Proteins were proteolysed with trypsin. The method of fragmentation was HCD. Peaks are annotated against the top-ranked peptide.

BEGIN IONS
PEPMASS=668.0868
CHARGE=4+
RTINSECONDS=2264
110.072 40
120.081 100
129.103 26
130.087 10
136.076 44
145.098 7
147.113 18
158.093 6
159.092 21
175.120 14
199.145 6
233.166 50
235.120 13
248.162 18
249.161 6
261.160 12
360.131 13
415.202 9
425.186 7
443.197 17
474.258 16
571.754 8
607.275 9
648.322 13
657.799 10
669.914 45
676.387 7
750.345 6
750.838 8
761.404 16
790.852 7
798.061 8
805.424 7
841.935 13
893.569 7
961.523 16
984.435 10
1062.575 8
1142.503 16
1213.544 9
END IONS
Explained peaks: Imm-H = 110.072 | Imm-F = 120.081 | y1-H2O = 129.103 | y1-NH3 = 130.087 | Imm-Y = 136.076 | y1 = 147.113 | a2 = 233.166 | int. PH = 235.120 | y2 = 248.162 | b2 = 261.160 | y4 = 474.258 | y6 = 648.322 | y7 = 761.404 | y16++ = 841.935 | y9 = 961.523 | y10 = 1062.575
Sequence: FLQYNSPHPTVADHTSILSSPETK
Match confidence: high, 90%
Modifications: none | Molecular formula: C119H181N31O39 | Monoisotopic mass: 2668.3133 Da | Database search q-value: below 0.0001 | Neutral mass: 2668.318 Da | Order not shown by the fragments: F1-L2, Q3-H8, P9-H14, S16-I17, P21-E22